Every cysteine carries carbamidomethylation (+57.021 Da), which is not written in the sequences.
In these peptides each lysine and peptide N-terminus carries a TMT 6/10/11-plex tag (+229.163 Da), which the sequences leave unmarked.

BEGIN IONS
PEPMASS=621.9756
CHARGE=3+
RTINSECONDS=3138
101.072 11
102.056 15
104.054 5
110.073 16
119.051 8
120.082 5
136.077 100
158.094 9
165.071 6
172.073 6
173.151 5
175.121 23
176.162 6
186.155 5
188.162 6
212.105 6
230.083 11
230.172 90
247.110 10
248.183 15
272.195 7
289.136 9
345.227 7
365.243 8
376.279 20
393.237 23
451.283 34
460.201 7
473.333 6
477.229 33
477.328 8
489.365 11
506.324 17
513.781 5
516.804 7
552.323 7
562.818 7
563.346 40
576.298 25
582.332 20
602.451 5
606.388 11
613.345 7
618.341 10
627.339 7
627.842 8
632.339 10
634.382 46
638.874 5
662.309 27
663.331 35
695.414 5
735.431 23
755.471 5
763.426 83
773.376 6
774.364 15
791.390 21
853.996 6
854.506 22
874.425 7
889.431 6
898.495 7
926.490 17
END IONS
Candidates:
  YLGAEYM[+15.9949]QSVGNMR [very high]
Modifications: oxidation on M7
Molecular formula: C77[13C]4H127N20[15N]O25S2
Error: +10.3 ppm
Explained intensity: 65%
Cleavages seen: 11 of 13
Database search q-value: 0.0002
Protein match: Serotransferrin (Tf, Q921I1)
Precursor neutral mass: 1862.905 Da
Order not shown by the fragments: G11-M13
Assigned peaks: 175.121 [y1]; 477.229 [y4]; 576.298 [y5]; 663.331 [y6]; 791.390 [y7]; 393.237 [b1]; 506.324 [b2]; 563.346 [b3]; 634.382 [b4]; 763.426 [b5]; 926.490 [b6]; 158.094 [y1-NH3]; 289.136 [y2-NH3]; 460.201 [y4-NH3]; 773.376 [y7-H2O]; 774.364 [y7-NH3]; 874.425 [y8-CH4SO]; 365.243 [a1]; 606.388 [a4]; 735.431 [a5]; 898.495 [a6]; 172.073 [internal GN]; 101.072 [imm(Q)]; 102.056 [imm(E)]; 104.054 [imm(M)]; 136.077 [imm(Y)]; 230.172 [whole tag]

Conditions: The sample: organism: Mus musculus; material: skin; treatment: vehicle (propylene glycol, ethanol, water); time: 1 week; fraction: 4. Protein cleavage by trypsin. Peptides were fragmented with HCD and the spectra were recorded on Q Exactive.